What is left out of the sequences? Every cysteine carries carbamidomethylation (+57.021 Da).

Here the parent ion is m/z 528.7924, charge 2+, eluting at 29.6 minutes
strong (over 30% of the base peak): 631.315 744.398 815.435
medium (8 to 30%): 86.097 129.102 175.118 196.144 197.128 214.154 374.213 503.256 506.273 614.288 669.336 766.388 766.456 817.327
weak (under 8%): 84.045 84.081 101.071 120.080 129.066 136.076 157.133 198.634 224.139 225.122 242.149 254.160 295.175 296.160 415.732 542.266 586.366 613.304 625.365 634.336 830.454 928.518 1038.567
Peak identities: 175.118 -> y1 +R | 374.213 -> y3 +AQ | 503.256 -> y4 +E | 631.315 -> y5 +Q | 744.398 -> y6 +L | 815.435 -> y7 +A | 928.518 -> y8 +I | 242.149 -> b2 +QI | 613.304 -> y5-H2O | 614.288 -> y5-NH3 | 224.139 -> b2-H2O | 225.122 -> b2-NH3 | 295.175 -> b3-H2O | 296.160 -> b3-NH3 | 101.071 -> a1 | 214.154 -> a2 | 84.045 -> imm. E-H2O | 86.097 -> imm. L/I
Peptide: QIALQEAQR
How sure: 99%
Lower-ranked matches: none
PTMs: none
Monoisotopic mass: 1055.5724 Da
Precursor error: -2.0 ppm
Protein's organism: Schistosoma mansoni
Order not fixed by the main ion series: A7-Q8
Another precursor seems to contribute: RPSSNCDPYMVTR [z=3] - 254.160 -> b2 | 506.273 -> y4 | 542.266 -> b5 | 669.336 -> y5 | 766.388 -> y6 | 817.327 -> b7

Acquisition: The sample derives from Schistosoma mansoni. Conditions of this sample: material: esophageal fragment of adult worm; time: adult, 45 days after mouse infection. Proteolytic enzyme: trypsin. Instrument: Q Exactive HF.